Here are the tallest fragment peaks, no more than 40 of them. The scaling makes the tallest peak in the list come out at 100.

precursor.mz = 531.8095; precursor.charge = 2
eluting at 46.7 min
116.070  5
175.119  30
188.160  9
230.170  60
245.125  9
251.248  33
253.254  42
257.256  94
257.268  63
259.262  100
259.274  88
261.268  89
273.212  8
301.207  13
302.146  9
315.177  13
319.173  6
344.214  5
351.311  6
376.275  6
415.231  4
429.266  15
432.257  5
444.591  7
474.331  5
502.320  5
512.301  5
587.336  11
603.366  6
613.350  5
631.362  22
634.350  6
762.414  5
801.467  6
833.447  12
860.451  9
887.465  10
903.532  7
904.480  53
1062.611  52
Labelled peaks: y1 at 175.119 | y3 at 319.173 | y4 at 432.257 | y6 at 634.350 | y7 at 762.414 | b1 at 301.207 | b2 at 429.266 | b4 at 631.362 | b6 at 801.467 | y2-NH3 at 245.125 | y3-NH3 at 302.146 | y4-NH3 at 415.231 | b3-H2O at 512.301 | b4-H2O at 613.350 | a1 at 273.212 | a3 at 502.320 | a4 at 603.366 | prec at 1062.611 | intact tag at 230.170
Proposed peptides:
#1 (tmt)-AQTTIGSR 99%
Modified residues: a TMT 6/10/11-plex tag on the N-terminus; Calculated monoisotopic mass: 1061.6032 Da; Intensity explained: 29%; From protein: EF-hand domain-containing protein (MGAL_10B050370, A0A8B6DXN5); Protein positions: 291-298; Taxon: Mytilus galloprovincialis; Neutral mass: 1061.604 Da

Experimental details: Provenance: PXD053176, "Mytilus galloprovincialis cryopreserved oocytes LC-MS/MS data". Sample organism: Mytilus galloprovincialis. The sample: material: oocytes; multiplexed conditions: seawater control, DMSO 1.5 M, ethylene glycol 1.5 M, each cryoprotectant with flash freezing or monitored slow freezing; fraction: 4. Protease used: trypsin. Measurements were performed with LTQ Orbitrap Elite as the instrument.